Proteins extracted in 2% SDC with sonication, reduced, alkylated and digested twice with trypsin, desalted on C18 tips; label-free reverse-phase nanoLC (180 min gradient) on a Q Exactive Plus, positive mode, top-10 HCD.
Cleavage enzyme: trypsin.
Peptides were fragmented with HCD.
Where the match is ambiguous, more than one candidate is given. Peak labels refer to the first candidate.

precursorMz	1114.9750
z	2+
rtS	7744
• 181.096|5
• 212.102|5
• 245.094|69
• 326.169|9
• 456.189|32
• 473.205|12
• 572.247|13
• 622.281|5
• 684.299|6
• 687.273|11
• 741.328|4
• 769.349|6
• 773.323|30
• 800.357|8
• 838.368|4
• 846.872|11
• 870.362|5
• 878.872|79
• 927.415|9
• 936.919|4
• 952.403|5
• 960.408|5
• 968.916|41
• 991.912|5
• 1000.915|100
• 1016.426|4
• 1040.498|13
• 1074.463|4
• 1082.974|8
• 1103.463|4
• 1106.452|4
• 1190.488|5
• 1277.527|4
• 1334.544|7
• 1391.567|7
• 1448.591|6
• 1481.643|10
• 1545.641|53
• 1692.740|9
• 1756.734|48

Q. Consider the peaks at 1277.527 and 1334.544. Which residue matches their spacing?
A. Between the peaks lies a gap of 57.017, matching glycine (G), for which the residue mass is 57.021.

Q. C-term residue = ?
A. R, that is, arginine.

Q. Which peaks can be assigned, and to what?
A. 572.247 y4 | 687.273 y5 | 800.357 y6 | 1016.426 y8 | 1103.463 y9 | 1190.488 y10 | 1277.527 y11 | 1334.544 y12 | 1391.567 y13 | 1448.591 y14 | 1545.641 y15 | 773.323 y15++ | 1756.734 y17 | 878.872 y17++ | 1000.915 y19++ | 326.169 b3 | 473.205 b4 | 684.299 b6 | 838.368 b8 | 1481.643 y15-CH4SO | 741.328 y15-CH4SO++ | 1692.740 y17-CH4SO | 846.872 y17-CH4SO++ | 870.362 y17-NH3++ | 968.916 y19-CH4SO++ | 991.912 y19-H2O++ | 1082.974 p-CH4SO++ | 1106.452 p-NH3++ | 212.102 int. PN | 245.094 int. PM(ox) | 456.189 int. PM(ox)PN

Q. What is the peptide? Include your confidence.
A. DLPM(ox)PNPGGGSSSTDIDYM(ox)SR (prob. 99%)

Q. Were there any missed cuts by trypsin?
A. Zero.

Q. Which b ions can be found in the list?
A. b3, b4, b6 and b8.